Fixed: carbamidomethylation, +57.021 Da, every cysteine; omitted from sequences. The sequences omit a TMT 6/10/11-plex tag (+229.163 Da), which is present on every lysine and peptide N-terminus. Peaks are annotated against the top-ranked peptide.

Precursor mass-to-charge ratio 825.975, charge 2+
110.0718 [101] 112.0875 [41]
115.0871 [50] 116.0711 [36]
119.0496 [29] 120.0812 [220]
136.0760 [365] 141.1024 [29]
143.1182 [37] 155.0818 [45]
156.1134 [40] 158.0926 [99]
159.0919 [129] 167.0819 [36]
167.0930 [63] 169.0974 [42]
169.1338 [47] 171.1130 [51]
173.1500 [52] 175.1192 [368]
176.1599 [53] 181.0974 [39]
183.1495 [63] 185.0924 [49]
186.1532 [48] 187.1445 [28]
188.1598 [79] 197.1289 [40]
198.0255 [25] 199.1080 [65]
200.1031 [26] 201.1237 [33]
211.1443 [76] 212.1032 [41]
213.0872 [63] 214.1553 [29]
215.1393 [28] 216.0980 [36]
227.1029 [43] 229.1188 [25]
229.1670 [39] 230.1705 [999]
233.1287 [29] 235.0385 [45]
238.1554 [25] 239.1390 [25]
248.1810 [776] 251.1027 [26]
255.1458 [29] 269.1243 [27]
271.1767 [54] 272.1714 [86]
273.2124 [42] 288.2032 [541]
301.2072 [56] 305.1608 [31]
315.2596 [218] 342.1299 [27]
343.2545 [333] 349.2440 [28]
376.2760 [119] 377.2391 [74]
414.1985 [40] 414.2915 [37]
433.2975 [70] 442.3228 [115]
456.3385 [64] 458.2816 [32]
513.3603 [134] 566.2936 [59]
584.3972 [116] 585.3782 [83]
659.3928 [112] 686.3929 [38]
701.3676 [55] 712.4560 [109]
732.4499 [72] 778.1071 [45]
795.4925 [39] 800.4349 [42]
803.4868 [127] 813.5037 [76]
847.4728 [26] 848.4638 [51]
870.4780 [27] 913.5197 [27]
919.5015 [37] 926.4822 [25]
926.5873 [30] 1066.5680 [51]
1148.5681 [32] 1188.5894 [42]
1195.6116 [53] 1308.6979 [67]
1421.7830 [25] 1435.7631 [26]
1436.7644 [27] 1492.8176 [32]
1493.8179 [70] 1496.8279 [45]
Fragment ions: {"cleaved tag": 230.1705, "y1": 175.1192, "b1": 343.2545, "immonium F": 120.0812, "a1": 315.2596, "b5": 803.4868, "y1-NH3": 158.0926, "b3": 585.3782, "b4": 732.4499, "y11": 1308.6979, "b2": 456.3385, "y10": 1195.6116, "y9": 1066.5680, "y7": 848.4638, "immonium R-NH3": 112.0875, "internal-PTSQ": 414.1985, "y8": 919.5015, "y2-NH3": 305.1608}
Candidate: LIEFAPTSQIFR (secure, 98%)
PTMs: only the fixed ones | Backbone bonds with an ion: 6 of 11 | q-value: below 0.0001 | Neutral mass: 1649.935 Da | Residues the ladder does not order: P6-F11

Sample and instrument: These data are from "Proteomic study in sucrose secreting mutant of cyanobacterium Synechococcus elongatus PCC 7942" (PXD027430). The sample originates from Synechococcus elongatus PCC 7942 = FACHB-805. Enzyme used for proteolysis: trypsin. MS instrument: Q Exactive HF.